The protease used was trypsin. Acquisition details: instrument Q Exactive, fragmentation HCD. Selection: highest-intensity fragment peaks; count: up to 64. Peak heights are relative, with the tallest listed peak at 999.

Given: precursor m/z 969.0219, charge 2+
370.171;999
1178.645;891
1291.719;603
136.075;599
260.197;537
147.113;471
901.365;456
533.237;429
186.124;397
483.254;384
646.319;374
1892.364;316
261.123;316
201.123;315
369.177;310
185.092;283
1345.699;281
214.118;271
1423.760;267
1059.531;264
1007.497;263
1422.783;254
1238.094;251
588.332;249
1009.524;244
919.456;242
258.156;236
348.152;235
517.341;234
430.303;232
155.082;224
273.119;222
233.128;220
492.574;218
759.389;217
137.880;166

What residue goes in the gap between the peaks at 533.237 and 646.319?
The residue matching the gap of 113.082 is leucine or isoleucine (L/I), residue mass 113.084.

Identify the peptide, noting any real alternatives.
YPSGQIIGQDLFTSGIIK [0.99]

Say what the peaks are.
mz,ion
136.075,imm(Y)
147.113,y1
185.092,internal PS
233.128,a2
260.197,y2
261.123,b2
273.119,internal SGQ
348.152,b3
370.171,internal PSGQ
430.303,y4
483.254,internal PSGQI
517.341,y5
533.237,b5
646.319,b6
1178.645,y11
1291.719,y12